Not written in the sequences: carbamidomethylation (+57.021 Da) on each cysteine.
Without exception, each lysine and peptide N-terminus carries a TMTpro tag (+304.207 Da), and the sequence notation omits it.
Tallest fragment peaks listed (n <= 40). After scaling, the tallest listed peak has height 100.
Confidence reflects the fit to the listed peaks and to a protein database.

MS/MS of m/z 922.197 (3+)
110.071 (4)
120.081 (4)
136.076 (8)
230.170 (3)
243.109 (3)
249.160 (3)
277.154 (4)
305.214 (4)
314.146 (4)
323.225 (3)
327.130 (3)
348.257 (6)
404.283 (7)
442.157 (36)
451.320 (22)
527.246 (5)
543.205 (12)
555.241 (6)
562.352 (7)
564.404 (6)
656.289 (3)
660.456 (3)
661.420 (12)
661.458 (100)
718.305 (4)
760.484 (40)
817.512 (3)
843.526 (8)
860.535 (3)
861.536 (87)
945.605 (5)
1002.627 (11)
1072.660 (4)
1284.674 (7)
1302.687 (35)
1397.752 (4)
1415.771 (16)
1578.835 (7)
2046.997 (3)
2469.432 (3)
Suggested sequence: VGTVVTPDNDIYIAGGQVPLK (99%)
Modified residues: only the fixed ones | Monoisotopic mass: 2763.5668 Da | Cleavages seen: 13 of 20 | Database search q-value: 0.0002 | Protein: Kelch repeat and BTB (POZ) domain containing 2 (Predicted), isoform CRA_a (Kbtbd2, A6K117) | Residues: 308-328 | Order not fixed by the main ion series: G2-T3, P7-D10, I13-A14, G16-V18
Peak assignments:
661.458 y3
861.536 b6
760.484 b5
442.157 internal-PDND
1302.687 b10
451.320 y1
1415.771 b11
661.420 b4
1002.627 y7
136.076 Imm-Y
843.526 b6-H2O
1284.674 b10-H2O
562.352 b3
1578.835 b12
404.283 b1
555.241 internal-PDNDI
564.404 y2
945.605 y6
718.305 internal-PDNDIY
305.214 intact tag
1397.752 b11-H2O
277.154 internal-IY
314.146 internal-AGGQ
249.160 internal-IY-CO
243.109 internal-GGQ
327.130 internal-PDN

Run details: The origin of the sample is Rattus norvegicus. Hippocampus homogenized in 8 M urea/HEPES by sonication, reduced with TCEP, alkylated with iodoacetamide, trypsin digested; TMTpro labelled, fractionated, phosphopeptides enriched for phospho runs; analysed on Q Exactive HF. Sample conditions: material: hippocampus; time: aged (70 weeks old at start); tmt mix: ethanol gavage and water gavage rats; fraction: 17. Protein cleavage by trypsin. Measured on Q Exactive HF.